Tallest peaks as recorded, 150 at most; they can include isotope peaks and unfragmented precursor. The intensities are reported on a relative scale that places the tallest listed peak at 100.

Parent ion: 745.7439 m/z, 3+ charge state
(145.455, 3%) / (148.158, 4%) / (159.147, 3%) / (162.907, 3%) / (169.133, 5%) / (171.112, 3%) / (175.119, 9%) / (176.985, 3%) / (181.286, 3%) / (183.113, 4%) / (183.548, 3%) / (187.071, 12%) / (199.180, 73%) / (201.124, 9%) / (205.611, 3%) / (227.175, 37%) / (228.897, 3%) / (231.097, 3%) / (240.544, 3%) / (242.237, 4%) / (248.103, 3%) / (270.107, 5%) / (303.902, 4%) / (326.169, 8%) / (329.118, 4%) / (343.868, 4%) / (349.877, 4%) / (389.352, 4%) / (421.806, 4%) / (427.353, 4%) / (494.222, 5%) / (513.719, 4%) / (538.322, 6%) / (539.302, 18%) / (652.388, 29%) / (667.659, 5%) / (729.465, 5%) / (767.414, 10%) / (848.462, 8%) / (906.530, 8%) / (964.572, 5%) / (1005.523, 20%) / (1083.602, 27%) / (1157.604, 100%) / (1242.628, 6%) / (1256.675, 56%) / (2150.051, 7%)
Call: LLAGEGPDLLVYNLDLGGHLR, probability 0.90
Molecular formula: C101H163N27O30 | Monoisotopic mass: 2234.2059 Da | Mass error: +1.8 ppm | Matched intensity: 66% | Bonds covered: 7 of 20 | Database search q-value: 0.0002 | Protein: tRNA (34-2'-O)-methyltransferase regulator WDR6 (Wdr6, Q99ME2) | Species: Mus musculus | Measured neutral mass: 2234.210 Da | Order not shown by the fragments: A3-L10, Y12-L14, G17-L20
Annotation: 171.112 [LG internal], 175.119 [y1], 187.071 [GE internal], 199.180 [a2], 227.175 [b2], 270.107 [GPD internal], 326.169 [PDL internal], 538.322 [PDLLV internal], 539.302 [y5], 652.388 [y6], 767.414 [y7], 1157.604 [y10], 1256.675 [y11]

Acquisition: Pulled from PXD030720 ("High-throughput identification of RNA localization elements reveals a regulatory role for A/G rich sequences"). This sample is of Mus musculus origin. Sample conditions: material: RNA pull-down eluate from differentiated neuronal cell lysate; extract: desthiobiotinylated RNA affinity purification. Protease used: trypsin. The measurements were made on Q Exactive HF. The peak lists were processed by MaxQuant, which moves fragments of known charge to their 1+ m/z.